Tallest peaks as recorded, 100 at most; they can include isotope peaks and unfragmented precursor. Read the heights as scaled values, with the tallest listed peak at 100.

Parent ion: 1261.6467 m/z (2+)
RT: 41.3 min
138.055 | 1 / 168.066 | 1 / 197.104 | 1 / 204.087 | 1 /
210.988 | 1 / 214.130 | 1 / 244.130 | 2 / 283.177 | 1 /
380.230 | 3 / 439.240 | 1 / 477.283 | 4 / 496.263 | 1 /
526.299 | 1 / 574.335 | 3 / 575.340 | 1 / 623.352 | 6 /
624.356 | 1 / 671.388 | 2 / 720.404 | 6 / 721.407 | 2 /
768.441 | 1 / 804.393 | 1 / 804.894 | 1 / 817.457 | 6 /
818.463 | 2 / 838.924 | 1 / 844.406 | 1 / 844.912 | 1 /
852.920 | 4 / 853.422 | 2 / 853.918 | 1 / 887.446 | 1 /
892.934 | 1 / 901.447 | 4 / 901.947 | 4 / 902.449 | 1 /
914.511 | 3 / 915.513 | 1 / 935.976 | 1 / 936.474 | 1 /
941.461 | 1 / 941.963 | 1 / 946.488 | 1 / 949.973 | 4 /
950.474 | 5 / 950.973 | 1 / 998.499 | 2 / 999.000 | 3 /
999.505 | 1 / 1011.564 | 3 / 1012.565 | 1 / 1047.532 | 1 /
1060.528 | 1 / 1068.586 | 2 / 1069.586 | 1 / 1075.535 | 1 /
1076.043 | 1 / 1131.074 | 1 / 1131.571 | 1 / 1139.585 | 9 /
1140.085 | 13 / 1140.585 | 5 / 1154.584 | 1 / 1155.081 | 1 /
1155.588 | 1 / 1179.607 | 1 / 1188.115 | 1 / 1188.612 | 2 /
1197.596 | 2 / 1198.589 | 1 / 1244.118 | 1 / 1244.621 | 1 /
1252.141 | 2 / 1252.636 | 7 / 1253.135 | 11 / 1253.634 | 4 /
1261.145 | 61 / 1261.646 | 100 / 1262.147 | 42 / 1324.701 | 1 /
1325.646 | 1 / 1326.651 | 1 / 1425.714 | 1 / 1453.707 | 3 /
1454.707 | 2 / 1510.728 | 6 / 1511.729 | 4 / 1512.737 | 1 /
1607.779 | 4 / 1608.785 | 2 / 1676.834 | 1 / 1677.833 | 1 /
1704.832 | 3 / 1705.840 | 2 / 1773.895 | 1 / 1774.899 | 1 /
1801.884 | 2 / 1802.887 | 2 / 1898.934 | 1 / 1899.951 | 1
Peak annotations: 244.130 is y2 +PQ, 526.299 is y5 +PGK, 623.352 is y6 +P, 720.404 is y7 +P, 817.457 is y8 +P, 914.511 is y9 +P, 1011.564 is y10 +P, 1068.586 is y11 +G, 1324.701 is y13 +QQ, 1154.584 is y23^2, 214.130 is b2 +GR, 439.240 is b4 +PQ, 496.263 is b5 +G, 946.488 is b9, 1060.528 is b11 +GG, 1197.596 is b12 +H, 1325.646 is b13 +Q, 1453.707 is b14 +Q, 1510.728 is b15 +G, 1607.779 is b16 +P, 804.393 is b16^2, 1704.832 is b17 +P, 852.920 is b17^2, 1801.884 is b18 +P, 901.447 is b18^2, 1898.934 is b19 +P, 949.973 is b19^2, 998.499 is b20^2 +P, 1075.535 is b22^2 +PG, 1139.585 is b23^2 +K, 1188.115 is b24^2 +P, 1179.607 is y12-NH3, 197.104 is b2-NH3, 844.406 is b17-NH3^2, 892.934 is b18-NH3^2, 941.461 is b19-NH3^2, 1131.074 is b23-NH3^2, 1425.714 is a14, 1676.834 is a17, 1773.895 is a18, 1252.141 is parent-H2O^2, 1252.636 is parent-NH3^2, 1261.145 is parent^2, 283.177 is int(PGK), 380.230 is int(PPGK), 477.283 is int(PPPGK), 574.335 is int(PPPPGK), 575.340 is int(PPPPGK) iso1, 624.356 is y6 iso1, 721.407 is y7 iso1, 804.894 is b16^2 iso1, 818.463 is y8 iso1, 844.912 is b17-NH3^2 iso1, 853.422 is b17^2 iso1, 853.918 is b17^2 iso2, 901.947 is b18^2 iso1, 902.449 is b18^2 iso2, 915.513 is y9 iso1, 941.963 is b19-NH3^2 iso1, 950.474 is b19^2 iso1, 950.973 is b19^2 iso2, 999.000 is b20^2 iso1, 999.505 is b20^2 iso2, 1012.565 is y10 iso1, 1069.586 is y11 iso1, 1076.043 is b22^2 iso1, 1131.571 is b23-NH3^2 iso1, 1140.085 is b23^2 iso1, 1140.585 is b23^2 iso2, 1155.081 is y23^2 iso1, 1155.588 is y23^2 iso2, 1188.612 is b24^2 iso1, 1198.589 is b12 iso1, 1253.135 is parent-NH3^2 iso1, 1253.634 is parent-NH3^2 iso2, 1261.646 is parent^2 iso1, 1262.147 is parent^2 iso2, 1326.651 is b13 iso1, 1454.707 is b14 iso1, 1511.729 is b15 iso1, 1512.737 is b15 iso2, 1608.785 is b16 iso1, 1677.833 is a17 iso1, 1705.840 is b17 iso1, 1774.899 is a18 iso1, 1802.887 is b18 iso1, 1899.951 is b19 iso1
Candidates:
  GRPQGPPQQGGHQQGPPPPPPGKPQ at M+1 [highly likely]
PTMs: none | Chemical formula: C110H169N37O32 | Residues the ladder does not order: G1-R2, P3-Q4, P6-Q9, P21-G22

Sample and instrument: The sample material stems from Homo sapiens. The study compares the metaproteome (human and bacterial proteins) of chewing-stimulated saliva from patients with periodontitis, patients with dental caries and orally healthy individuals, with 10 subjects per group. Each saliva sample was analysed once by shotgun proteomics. Sample conditions: material: stimulated saliva; extract: LysC and trypsin digest; method: nano-LC C18 reversed phase, Q Exactive HF, top12 DDA HCD. The fragments were produced by HCD.